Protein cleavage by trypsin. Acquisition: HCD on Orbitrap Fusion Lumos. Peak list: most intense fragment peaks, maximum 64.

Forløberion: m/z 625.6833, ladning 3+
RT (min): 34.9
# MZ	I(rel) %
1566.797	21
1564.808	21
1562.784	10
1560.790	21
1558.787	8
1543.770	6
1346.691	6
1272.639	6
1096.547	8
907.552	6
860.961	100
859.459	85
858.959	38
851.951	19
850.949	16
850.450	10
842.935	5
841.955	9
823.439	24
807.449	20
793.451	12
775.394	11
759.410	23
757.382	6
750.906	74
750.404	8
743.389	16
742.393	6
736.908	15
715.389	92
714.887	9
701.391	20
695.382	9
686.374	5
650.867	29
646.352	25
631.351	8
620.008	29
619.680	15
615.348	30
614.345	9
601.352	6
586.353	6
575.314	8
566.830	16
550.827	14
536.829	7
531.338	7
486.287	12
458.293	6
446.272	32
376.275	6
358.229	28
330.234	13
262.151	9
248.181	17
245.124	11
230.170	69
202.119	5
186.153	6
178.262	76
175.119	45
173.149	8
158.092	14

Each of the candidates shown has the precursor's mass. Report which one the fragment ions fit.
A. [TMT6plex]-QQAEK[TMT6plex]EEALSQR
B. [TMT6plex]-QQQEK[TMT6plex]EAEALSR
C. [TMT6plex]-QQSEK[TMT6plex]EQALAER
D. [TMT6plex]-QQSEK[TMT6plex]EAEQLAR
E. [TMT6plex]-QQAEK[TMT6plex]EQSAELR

Final answer: B, [TMT6plex]-QQQEK[TMT6plex]EAEALSR. The matched b and y ions number 7 for A, 20 for B, 6 for C, 6 for D and 9 for E.

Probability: 99%
Annotation: 175.119 [y1], 262.151 [y2], 446.272 [y4], 575.314 [y5], 646.352 [y6], 775.394 [y7], 566.830 [y8^2+], 631.351 [y9^2+], 695.382 [y10^2+], 759.410 [y11^2+], 358.229 [b1], 486.287 [b2], 614.345 [b3], 743.389 [b4], 550.827 [b5^2+], 615.348 [b6^2+], 650.867 [b7^2+], 715.389 [b8^2+], 750.906 [b9^2+], 807.449 [b10^2+], 158.092 [y1-NH3], 245.124 [y2-NH3], 757.382 [y7-H2O], 686.374 [y10-H2O^2+], 750.404 [y11-H2O^2+], 742.393 [b9-NH3^2+], 841.955 [b11-H2O^2+], 330.234 [a1], 458.293 [a2], 586.353 [a3], 619.680 [precursor-H2O^3+], 620.008 [precursor-NH3^3+], 230.170 [whole tag]